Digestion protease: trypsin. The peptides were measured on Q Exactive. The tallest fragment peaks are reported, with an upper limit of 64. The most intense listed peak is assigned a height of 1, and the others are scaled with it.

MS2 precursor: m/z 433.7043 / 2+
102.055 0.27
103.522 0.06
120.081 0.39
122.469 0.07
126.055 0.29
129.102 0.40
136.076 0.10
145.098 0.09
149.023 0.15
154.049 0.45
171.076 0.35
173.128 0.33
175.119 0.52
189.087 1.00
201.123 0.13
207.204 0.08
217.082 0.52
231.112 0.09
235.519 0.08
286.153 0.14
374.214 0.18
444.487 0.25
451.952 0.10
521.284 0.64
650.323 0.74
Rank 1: SEEFAQR
Assignment confidence: 0.95
Lower-ranked matches: none found
Elemental formula: C36H55N11O14; Calculated monoisotopic mass: 865.3930 Da; Precursor error: +1.2 ppm; Explained intensity: 59%; Bonds covered: 4 of 6; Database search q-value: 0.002; Precursor neutral mass: 865.394 Da
Annotated peaks: a2 = 189.087, y5 = 650.323, y4 = 521.284, y1 = 175.119, b2 = 217.082, F immonium = 120.081, E immonium = 102.055, y3 = 374.214, y2-NH3 = 286.153